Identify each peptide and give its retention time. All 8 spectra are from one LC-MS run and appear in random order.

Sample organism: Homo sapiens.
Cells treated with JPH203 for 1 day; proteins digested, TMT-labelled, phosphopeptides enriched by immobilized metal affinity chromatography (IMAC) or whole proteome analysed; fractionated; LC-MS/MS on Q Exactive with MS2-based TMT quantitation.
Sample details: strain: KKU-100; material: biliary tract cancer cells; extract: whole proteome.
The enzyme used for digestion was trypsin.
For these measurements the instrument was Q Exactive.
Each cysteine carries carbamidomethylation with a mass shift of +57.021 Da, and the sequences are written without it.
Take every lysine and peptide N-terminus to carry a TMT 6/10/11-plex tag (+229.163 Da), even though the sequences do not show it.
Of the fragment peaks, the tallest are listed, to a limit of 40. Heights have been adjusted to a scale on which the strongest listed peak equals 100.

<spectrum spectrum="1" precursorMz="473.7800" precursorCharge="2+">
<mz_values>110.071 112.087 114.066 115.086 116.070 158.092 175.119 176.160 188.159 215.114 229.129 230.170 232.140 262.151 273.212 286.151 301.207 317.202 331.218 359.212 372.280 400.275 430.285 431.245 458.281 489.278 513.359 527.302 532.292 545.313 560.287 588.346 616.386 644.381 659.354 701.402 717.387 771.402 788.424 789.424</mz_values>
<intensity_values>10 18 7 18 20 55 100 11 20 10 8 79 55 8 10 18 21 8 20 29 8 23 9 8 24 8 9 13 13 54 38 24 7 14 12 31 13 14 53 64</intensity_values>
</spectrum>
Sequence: EVSVGAR
Probability correct: 99%
Fragment annotation: y1 175.119; y5 489.278; y6 588.346; b1 359.212; b2 458.281; b3 545.313; b4 644.381; b5 701.402; y1-NH3 158.092; y2-NH3 229.129; y3-NH3 286.151; b3-H2O 527.302; a1 331.218; a2 430.285; a4 616.386; Imm-R-NH3 112.087; intact tag 230.170
RT: 44.1 min

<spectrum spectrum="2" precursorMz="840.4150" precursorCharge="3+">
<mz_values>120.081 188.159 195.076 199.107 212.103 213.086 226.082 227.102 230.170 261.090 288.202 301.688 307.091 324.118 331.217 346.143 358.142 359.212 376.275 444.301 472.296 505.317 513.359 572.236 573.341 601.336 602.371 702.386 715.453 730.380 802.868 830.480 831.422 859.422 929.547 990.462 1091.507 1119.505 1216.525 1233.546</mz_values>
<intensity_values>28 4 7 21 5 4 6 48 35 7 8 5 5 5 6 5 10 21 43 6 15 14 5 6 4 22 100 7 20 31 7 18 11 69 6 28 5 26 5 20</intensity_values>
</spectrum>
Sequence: EIEEEMENPEMVDLPEK
Probability correct: 99%
Fragment annotation: y1 376.275; y2 505.317; y3 602.371; y3²⁺ 301.688; y4 715.453; y5 830.480; y6 929.547; b1 359.212; b2 472.296; b3 601.336; b4 730.380; b5 859.422; b6 990.462; b7 1119.505; b8 1233.546; b8-NH3 1216.525; a1 331.217; a2 444.301; a3 573.341; a4 702.386; a5 831.422; a7 1091.507; internal PE-CO 199.107; internal NP 212.103; internal PE 227.102; internal EM 261.090; internal MVD 346.143; internal PEM 358.142; internal PEMVD 572.236; intact tag 230.170
RT: 112.7 min

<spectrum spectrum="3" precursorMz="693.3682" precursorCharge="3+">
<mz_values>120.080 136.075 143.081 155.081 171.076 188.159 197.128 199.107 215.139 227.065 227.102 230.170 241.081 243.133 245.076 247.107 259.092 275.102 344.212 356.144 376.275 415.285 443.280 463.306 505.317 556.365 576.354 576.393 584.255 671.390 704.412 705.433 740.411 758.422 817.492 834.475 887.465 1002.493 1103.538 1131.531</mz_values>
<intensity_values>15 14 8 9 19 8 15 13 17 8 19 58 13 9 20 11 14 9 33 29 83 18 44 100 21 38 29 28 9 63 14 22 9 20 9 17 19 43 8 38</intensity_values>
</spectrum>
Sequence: NVLDSEDEIEELSK
Probability correct: 99%
Fragment annotation: y1 376.275; y2 463.306; y3 576.393; y4 705.433; y5 834.475; b1 344.212; b2 443.280; b3 556.365; b4 671.390; b5 758.422; b6 887.465; b7 1002.493; b8 1131.531; b5-H2O 740.411; a2 415.285; a8 1103.538; internal EI-CO 215.139; internal ED-H2O 227.065; internal EE-H2O 241.081; internal EI 243.133; internal ED 245.076; internal EE 259.092; intact tag 230.170
RT: 110.3 min

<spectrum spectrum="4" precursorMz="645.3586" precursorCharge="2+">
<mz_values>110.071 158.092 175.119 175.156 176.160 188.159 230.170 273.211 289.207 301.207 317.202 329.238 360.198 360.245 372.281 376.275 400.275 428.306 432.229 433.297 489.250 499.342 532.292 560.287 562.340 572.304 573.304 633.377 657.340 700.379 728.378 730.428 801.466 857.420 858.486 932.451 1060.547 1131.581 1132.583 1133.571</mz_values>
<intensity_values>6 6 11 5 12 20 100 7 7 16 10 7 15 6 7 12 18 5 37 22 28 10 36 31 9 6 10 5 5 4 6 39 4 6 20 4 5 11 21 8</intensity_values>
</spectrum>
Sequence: SDGAPAEGK
Probability correct: 99%
Fragment annotation: y1 376.275; y2 433.297; y3 562.340; y4 633.377; y5 730.428; y6 801.466; y7 858.486; b1 317.202; b2 432.229; b3 489.250; b4 560.287; b5 657.340; b6 728.378; b7 857.420; a1 289.207; a4 532.292; a6 700.379; intact tag 230.170
RT: 44.0 min

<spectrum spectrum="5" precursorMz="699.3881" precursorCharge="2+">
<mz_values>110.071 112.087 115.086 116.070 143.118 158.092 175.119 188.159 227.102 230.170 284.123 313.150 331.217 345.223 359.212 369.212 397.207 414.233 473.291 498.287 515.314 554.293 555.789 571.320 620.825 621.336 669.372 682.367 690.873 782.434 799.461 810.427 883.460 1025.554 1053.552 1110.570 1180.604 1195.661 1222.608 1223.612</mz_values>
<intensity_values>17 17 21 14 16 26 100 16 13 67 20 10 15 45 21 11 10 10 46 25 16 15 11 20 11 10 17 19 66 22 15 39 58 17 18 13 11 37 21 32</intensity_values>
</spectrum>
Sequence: ERPSQPEGLR
Probability correct: 99%
Fragment annotation: y1 175.119; y3 345.223; y5 571.320; y8 883.460; b1 359.212; b2 515.314; b5²⁺ 414.233; b7 1053.552; b8 1110.570; b8²⁺ 555.789; y1-NH3 158.092; y5-NH3 554.293; b2-NH3 498.287; b4-NH3 682.367; b5-NH3 810.427; a1 331.217; a7 1025.554; precursor-NH3²⁺ 690.873; internal PE 227.102; internal PEG 284.123; internal PSQ 313.150; internal PEGL 397.207; Imm-R-NH3 112.087; intact tag 230.170
RT: 42.3 min

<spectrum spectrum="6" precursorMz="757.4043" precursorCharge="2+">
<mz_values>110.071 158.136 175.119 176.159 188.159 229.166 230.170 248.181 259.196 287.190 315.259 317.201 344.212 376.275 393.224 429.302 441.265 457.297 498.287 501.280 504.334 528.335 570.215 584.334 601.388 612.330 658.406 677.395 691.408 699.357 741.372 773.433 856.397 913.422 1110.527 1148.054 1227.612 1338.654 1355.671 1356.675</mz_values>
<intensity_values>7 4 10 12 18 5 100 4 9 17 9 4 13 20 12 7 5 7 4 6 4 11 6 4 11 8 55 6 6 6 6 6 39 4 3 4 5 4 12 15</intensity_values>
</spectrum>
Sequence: GPGGNEDGPQK
Probability correct: 99%
Fragment annotation: y1 376.275; y2 504.334; y3 601.388; y4 658.406; y5 773.433; y10 1227.612; b1 287.190; b3 441.265; b4 498.287; b5 612.330; b6 741.372; b7 856.397; b8 913.422; a1 259.196; a5 584.334; internal PGGNED 570.215; intact tag 230.170
RT: 47.0 min

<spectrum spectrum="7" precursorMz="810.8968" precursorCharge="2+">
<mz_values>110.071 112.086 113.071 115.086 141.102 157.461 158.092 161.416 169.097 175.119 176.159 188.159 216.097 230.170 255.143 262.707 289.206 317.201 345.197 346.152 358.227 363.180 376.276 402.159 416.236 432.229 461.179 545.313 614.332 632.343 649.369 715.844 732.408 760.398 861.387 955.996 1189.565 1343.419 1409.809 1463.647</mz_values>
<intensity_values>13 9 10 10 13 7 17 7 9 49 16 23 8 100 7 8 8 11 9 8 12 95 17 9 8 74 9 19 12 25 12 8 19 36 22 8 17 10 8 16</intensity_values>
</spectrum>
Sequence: SDISQPASQDGMR
Probability correct: 99%
Fragment annotation: y1 175.119; y3 363.180; y8 861.387; y11 1189.565; b1 317.201; b2 432.229; b3 545.313; b4 632.343; b5 760.398; y1-NH3 158.092; y3-NH3 346.152; y4-NH3 461.179; b4-H2O 614.332; a1 289.206; a5 732.408; internal PA-CO 141.102; internal PA 169.097; internal SQ 216.097; internal ASQD 402.159; Imm-R-NH3 112.086; intact tag 230.170
RT: 53.8 min

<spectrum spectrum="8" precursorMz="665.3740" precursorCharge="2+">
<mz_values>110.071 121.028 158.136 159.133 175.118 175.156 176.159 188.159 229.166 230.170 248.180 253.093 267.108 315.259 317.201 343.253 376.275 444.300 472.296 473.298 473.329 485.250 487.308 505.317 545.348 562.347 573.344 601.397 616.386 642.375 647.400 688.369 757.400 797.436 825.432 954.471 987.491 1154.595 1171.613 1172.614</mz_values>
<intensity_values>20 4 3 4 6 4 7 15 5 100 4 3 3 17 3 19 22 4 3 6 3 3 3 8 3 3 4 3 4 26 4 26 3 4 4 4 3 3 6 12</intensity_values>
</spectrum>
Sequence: ITEDHEK
Probability correct: 99%
Fragment annotation: y1 376.275; y2 505.317; y3 642.375; y4 757.400; y6 987.491; b1 343.253; b2 444.300; b3 573.344; b4 688.369; b5 825.432; b6 954.471; y2-H2O 487.308; a1 315.259; a3 545.348; a5 797.436; internal DH 253.093; internal HE 267.108; Imm-H 110.071; intact tag 230.170
RT: 46.6 min